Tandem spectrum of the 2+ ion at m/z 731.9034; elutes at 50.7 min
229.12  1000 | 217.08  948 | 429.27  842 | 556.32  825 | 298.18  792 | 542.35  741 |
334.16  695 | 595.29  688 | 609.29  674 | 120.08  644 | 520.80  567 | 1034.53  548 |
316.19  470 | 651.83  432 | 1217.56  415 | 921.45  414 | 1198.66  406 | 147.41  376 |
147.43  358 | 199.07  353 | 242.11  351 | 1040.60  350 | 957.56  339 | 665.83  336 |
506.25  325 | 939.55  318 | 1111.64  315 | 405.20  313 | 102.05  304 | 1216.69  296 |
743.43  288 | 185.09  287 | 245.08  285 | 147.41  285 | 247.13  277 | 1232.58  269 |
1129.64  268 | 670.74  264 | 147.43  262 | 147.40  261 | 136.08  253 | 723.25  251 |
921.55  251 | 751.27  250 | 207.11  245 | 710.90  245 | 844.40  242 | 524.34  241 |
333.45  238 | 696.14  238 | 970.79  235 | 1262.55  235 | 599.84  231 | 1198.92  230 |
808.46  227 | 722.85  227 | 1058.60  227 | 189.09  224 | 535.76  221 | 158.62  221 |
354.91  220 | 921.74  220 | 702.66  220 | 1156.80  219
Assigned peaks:
102.05	Imm-E
185.09	b2-H2O
189.09	internal-ST
199.07	internal-SE-H2O
217.08	internal-SE
229.12	y2-H2O
247.13	y2
298.18	b3-H2O
316.19	b3
334.16	y3
405.20	y4
429.27	b4
506.25	y5
524.34	b5-H2O
542.35	b5
743.43	b7
921.45	y9
939.55	b9-H2O
957.56	b9
1034.53	y10
1040.60	b10-H2O
1058.60	b10
1111.64	b11-H2O
1129.64	b11
1198.66	b12-H2O
1216.69	b12
Putative peptide: TTLLLNSTLTASEV, very high
Modified residues: none; Formula: C63H111N15O24; Precursor mass error: -0.3 ppm; Bond coverage: 8 of 13; Neutral mass: 1461.792 Da; Residues the ladder does not order: T1-L3, N6-S7, T8-L9, E13-V14

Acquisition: Sample details: run type: standard. Dissociation method: HCD. Sample: chemically synthesised peptides.